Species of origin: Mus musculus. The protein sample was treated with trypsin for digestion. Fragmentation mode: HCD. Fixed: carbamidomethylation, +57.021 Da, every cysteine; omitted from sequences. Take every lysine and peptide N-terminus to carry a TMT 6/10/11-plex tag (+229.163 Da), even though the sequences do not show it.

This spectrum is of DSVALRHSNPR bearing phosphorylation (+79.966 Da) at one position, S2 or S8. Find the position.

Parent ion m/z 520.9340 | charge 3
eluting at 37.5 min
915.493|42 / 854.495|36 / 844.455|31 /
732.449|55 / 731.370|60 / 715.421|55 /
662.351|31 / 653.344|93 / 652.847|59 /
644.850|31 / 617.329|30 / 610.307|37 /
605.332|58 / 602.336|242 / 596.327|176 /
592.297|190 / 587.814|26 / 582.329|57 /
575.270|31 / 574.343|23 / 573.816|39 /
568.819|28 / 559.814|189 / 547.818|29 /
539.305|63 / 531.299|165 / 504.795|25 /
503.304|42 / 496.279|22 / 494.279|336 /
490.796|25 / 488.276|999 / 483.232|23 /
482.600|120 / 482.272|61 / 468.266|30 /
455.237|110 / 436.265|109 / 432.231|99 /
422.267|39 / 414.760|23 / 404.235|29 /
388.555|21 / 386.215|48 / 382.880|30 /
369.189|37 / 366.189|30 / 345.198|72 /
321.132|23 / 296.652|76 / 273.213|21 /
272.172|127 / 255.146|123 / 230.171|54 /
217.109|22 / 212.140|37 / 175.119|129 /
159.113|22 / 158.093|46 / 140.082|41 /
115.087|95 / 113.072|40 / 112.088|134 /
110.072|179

There is a fit between b6++ at 436.265, b3+ at 531.299 and b4+ at 602.336 and S8, and none between b6++ at 436.265, b3+ at 531.299 and b4+ at 602.336 and S2. The answer is S8, corresponding to DSVALRHS[Phospho]NPR.

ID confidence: 99%
Assignments:
- 175.119: y1+
- 272.172: y2+
- 386.215: y3+
- 345.198: b1+
- 432.231: b2+
- 531.299: b3+
- 602.336: b4+
- 715.421: b5+
- 436.265: b6++
- 504.795: b7++
- 158.093: y1-NH3+
- 255.146: y2-NH3+
- 369.189: y3-NH3+
- 455.237: y4-H3PO4+
- 592.297: y5-H3PO4+
- 296.652: y5-H3PO4++
- 559.814: y10-H3PO4++
- 854.495: b6-NH3+
- 496.279: b7-NH3++
- 539.305: b8-H3PO4++
- 596.327: b9-H3PO4++
- 644.850: b10-H3PO4++
- 404.235: a2+
- 503.304: a3+
- 574.343: a4+
- 488.276: parent-H3PO4+++
- 110.072: Imm-H
- 112.088: Imm-R-NH3
- 230.171: intact tag